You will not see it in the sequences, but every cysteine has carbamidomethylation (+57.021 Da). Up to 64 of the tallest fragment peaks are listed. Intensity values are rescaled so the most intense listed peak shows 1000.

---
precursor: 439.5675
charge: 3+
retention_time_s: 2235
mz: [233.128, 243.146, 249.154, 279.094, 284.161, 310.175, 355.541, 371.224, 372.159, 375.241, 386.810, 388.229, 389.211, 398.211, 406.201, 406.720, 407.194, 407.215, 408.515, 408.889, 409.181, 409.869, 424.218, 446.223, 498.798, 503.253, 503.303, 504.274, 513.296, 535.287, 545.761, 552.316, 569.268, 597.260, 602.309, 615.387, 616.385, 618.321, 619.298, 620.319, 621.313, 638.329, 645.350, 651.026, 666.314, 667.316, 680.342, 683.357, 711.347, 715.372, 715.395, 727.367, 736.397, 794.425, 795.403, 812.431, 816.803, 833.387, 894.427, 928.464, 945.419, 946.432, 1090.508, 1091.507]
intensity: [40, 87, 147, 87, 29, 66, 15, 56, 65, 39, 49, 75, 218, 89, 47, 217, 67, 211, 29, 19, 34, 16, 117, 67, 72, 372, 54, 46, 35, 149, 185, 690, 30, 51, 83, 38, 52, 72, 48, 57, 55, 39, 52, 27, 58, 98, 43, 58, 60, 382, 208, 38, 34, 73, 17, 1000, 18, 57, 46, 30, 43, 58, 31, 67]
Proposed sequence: LIYDPYKNYK
Match probability: 0.99
Cleavages seen: 6 of 9; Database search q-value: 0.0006; Stretches of unproven order: Y3-D4, Y9-K10
What each peak is: [(243.146, "internal KN"), (310.175, "y2"), (398.211, "y6-NH3(2+)"), (406.720, "y6(2+)"), (407.194, "y3-NH3"), (424.218, "y3"), (535.287, "y4-NH3"), (545.761, "y8(2+)"), (552.316, "y4"), (569.268, "internal YKNY"), (602.309, "b5"), (715.372, "y5"), (795.403, "y6-NH3"), (812.431, "y6"), (1090.508, "y8")]

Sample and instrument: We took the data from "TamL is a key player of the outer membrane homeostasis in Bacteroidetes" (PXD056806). Source organism: Flavobacterium johnsoniae. Sample details: medium: CYE medium. Digest: trypsin. The mass spectrometer was timsTOF Pro.